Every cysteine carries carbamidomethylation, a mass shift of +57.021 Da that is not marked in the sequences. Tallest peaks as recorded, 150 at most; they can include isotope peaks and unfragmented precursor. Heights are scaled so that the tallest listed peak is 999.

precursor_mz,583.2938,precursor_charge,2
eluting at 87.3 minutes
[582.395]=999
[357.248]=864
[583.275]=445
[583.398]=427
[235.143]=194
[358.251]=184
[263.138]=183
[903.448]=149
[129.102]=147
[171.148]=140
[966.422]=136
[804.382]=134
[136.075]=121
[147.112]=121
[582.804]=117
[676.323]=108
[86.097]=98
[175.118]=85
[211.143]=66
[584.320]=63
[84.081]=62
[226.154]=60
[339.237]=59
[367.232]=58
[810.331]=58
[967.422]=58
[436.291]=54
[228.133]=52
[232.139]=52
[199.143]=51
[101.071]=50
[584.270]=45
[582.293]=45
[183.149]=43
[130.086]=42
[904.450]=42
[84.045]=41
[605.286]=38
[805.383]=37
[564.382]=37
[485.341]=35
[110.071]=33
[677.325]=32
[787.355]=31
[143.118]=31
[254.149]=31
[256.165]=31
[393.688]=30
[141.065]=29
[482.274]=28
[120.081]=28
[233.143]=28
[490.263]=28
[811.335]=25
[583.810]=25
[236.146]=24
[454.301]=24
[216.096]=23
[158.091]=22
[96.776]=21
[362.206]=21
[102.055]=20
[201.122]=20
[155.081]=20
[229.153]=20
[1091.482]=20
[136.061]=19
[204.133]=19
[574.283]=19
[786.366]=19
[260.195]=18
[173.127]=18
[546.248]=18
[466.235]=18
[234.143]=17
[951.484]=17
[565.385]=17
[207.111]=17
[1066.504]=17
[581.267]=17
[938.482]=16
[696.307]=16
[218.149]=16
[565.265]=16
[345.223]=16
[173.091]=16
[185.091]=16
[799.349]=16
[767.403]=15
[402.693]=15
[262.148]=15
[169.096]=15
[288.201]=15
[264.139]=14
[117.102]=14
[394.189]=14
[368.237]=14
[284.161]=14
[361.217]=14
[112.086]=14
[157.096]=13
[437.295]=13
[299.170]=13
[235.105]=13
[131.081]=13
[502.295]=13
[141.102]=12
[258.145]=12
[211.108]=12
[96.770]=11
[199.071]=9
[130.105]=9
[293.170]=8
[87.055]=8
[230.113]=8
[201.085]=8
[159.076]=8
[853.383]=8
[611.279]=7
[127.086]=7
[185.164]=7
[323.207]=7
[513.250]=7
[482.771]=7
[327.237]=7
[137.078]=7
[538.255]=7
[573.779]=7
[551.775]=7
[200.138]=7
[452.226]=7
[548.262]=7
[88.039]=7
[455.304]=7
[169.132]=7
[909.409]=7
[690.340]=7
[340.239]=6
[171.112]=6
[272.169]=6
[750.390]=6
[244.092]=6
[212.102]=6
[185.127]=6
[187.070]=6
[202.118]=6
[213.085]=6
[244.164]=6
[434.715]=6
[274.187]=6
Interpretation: VYVQADEVSR
Certainty: 99%
Close rivals: none
Mods: none
Chemical formula: C50H80N14O18
Monoisotopic mass: 1164.5775 Da
Mass error: -3.8 ppm
Matched intensity: 21%
Bond coverage: 9 of 9
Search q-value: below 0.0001
Neutral mass: 1164.573 Da
Assignments: [(84.045, "imm. E-H2O"), (88.039, "imm. D"), (101.071, "imm. Q"), (102.055, "imm. E"), (112.086, "imm. R-NH3"), (136.075, "imm. Y"), (137.078, "imm. Y 13C"), (158.091, "y1-NH3"), (175.118, "y1"), (235.143, "a2"), (236.146, "a2 13C"), (262.148, "y2"), (263.138, "b2"), (264.139, "b2 13C"), (299.170, "int VQA"), (361.217, "y3"), (362.206, "b3"), (393.688, "y7-H2O++"), (394.189, "y7-H2O++ 13C"), (402.693, "y7++"), (452.226, "y8++"), (490.263, "b4"), (574.283, "parent-H2O++"), (605.286, "y5"), (676.323, "b6"), (677.325, "b6 13C"), (786.366, "y7-H2O"), (787.355, "b7-H2O"), (804.382, "y7"), (805.383, "y7 13C"), (903.448, "y8"), (904.450, "y8 13C"), (1066.504, "y9")]

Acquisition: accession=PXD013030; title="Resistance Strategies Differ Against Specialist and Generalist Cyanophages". The sample: organism: Synechococcus; treatment: cyanophage infection. Digestion of the proteins employed trypsin. Spectra were acquired by HCD fragmentation; the instrument was Q Exactive.